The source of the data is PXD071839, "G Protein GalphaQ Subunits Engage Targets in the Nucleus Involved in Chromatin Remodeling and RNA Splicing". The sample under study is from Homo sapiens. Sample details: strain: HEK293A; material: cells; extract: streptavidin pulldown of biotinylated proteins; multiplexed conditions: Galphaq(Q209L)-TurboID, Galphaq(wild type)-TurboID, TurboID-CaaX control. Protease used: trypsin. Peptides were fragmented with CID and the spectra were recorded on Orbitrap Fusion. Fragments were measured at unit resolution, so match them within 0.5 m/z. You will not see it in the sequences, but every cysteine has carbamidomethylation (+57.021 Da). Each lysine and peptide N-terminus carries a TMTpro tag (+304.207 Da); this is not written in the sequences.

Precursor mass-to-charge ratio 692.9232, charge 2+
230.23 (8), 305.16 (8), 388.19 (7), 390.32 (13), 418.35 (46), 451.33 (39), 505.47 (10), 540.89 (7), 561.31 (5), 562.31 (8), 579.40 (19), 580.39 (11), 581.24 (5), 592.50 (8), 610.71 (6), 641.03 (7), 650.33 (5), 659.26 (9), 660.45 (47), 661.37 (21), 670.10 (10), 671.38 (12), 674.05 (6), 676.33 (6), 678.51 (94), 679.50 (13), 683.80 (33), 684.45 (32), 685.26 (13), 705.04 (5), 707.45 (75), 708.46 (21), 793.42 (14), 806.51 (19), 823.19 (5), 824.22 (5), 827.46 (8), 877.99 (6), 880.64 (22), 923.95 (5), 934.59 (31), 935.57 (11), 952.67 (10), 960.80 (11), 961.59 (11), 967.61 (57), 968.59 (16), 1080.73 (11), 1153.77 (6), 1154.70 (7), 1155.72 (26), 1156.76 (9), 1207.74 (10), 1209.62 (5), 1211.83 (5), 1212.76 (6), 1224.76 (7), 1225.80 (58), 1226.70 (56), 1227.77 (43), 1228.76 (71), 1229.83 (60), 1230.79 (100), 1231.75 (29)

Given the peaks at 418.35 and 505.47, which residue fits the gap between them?
Difference 87.12, in line with serine (S) (residue mass 87.03).

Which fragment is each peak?
451.33 → y1+
579.40 → y2+
678.51 → y3+
793.42 → y4+
880.64 → y5+
967.61 → y6+
418.35 → b1+
505.47 → b2+
592.50 → b3+
707.45 → b4+
806.51 → b5+
934.59 → b6+
562.31 → y2-NH3+
660.45 → y3-H2O+
390.32 → a1+
683.80 → prec-H2O++
661.37 → y3-H2O+ M+1
679.50 → y3+ M+1
708.46 → b4+ M+1
935.57 → b6+ M+1
968.59 → y6+ M+1

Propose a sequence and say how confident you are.
LSSDVQK (almost certain, 99%)

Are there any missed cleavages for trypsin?
Missed sites: 0.

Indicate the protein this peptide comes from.
Microtubule-actin cross-linking factor 1, isoforms 6/7 (MACF1, O94854), residues 104 to 110 (other genes whose proteins hold it: 1).